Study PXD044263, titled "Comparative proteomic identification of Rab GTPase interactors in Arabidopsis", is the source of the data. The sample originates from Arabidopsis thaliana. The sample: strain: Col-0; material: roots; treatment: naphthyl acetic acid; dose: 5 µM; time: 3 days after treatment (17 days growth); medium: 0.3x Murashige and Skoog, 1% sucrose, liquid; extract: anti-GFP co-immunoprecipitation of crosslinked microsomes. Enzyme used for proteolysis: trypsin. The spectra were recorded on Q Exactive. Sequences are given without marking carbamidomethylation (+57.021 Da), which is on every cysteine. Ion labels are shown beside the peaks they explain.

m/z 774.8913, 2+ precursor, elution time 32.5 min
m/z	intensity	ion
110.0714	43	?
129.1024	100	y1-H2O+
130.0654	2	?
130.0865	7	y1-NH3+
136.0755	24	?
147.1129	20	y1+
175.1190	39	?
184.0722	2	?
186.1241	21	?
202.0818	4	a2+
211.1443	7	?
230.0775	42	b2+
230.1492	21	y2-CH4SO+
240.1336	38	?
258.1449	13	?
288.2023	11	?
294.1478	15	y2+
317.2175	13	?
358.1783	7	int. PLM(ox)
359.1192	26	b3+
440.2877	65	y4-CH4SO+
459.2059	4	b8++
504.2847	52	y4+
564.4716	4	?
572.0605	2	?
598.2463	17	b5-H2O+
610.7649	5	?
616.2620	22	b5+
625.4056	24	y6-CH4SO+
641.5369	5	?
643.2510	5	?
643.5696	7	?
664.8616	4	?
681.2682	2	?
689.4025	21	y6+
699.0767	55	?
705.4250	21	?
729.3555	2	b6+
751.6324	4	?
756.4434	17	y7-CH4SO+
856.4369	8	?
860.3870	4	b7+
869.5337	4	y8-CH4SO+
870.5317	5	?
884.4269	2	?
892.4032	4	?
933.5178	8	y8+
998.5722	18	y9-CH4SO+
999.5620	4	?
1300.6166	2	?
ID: NDEKELMGKPLM(ox)K, probability 99%
Modified residues: oxidation on M12 | Molecular formula: C65H113N17O22S2 | From protein: Elongation factor 2 (LOS1, Q9ASR1) | Location: 307-319 | Precursor neutral mass: 1547.768 Da | Stretches of unproven order: N1-D2, K4-E5, P10-L11